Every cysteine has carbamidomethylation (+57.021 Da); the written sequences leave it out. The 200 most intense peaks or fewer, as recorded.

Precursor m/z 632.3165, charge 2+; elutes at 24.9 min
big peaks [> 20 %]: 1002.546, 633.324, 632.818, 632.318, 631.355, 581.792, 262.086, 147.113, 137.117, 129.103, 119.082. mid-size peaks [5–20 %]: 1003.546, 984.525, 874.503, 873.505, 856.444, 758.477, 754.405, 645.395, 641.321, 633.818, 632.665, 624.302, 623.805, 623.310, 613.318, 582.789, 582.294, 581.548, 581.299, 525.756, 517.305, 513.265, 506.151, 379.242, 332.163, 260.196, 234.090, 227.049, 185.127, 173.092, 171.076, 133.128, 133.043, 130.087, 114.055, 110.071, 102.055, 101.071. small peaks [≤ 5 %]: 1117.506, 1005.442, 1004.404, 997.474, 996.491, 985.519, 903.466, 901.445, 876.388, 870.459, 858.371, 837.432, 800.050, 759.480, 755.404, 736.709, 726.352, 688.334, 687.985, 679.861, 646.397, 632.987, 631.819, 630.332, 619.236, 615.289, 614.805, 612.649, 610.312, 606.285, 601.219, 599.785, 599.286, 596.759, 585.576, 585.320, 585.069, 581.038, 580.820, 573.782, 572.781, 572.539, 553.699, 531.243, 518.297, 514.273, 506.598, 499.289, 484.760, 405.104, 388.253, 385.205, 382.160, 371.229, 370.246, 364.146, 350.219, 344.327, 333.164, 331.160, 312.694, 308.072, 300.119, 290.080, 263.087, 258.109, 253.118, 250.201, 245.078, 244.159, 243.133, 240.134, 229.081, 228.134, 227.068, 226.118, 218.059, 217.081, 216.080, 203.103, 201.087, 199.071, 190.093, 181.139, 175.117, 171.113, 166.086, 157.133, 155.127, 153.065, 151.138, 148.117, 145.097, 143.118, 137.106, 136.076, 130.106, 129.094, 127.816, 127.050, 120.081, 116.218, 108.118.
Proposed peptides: {"TCEDLKEQLK": 0.99}
Modified residues: only the fixed ones | Chemical formula: C52H90N14O20S | Theoretical neutral mass: 1262.6177 Da | Mass error: +0.6 ppm | Explained intensity: 57% | Backbone bonds with an ion: 9 of 9 | Source protein: Serologically defined colon cancer antigen 8 (SDCCAG8, Q86SQ7) | Order taken from the database: none
Assignments: 632.32 p(2+) | 632.82 p(2+) isotope | 633.32 p(2+) 2nd isotope | 129.10 y1-18 | 1002.55 y8 | 262.09 b2 | 581.79 y9(2+) | 147.11 y1 | 873.51 y7 | 1003.55 y8 isotope | 130.09 y1-17 | 582.29 y9(2+) isotope | 758.48 y6 | 645.40 y5 | 260.20 y2 | 517.31 y4 | 234.09 a2 | 623.81 p-17(2+) | 102.06 immonium E | 984.53 y8-18 | 874.50 y7 isotope | 133.04 immonium C(cam) | 623.31 p-18(2+) | 624.30 p-17(2+) isotope | 506.15 b4 | 101.07 immonium Q | 388.25 y3 | 499.29 y4-18 | 619.24 b5 | 572.78 y9-18(2+) | 1117.51 b9 | 405.10 int. CED | 646.40 y5 isotope | 263.09 b2 isotope | 371.23 y3-17 | 370.25 y3-18 | 858.37 b7-18 | 876.39 b7 | 601.22 b5-18 | 759.48 y6 isotope | 148.12 y1 isotope | 130.11 y1-18 isotope

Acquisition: In terms of species, the sample is from Homo sapiens. Conditions of this sample: extract: whole proteome; method: triplex SILAC (light/medium/heavy), basic reversed-phase fractionation, Q Exactive; silac mix: light DMSO, medium lenalidomide 1 uM, heavy lenalidomide 10 uM; fraction: 10. The proteins were cleaved with trypsin. Dissociation method: HCD.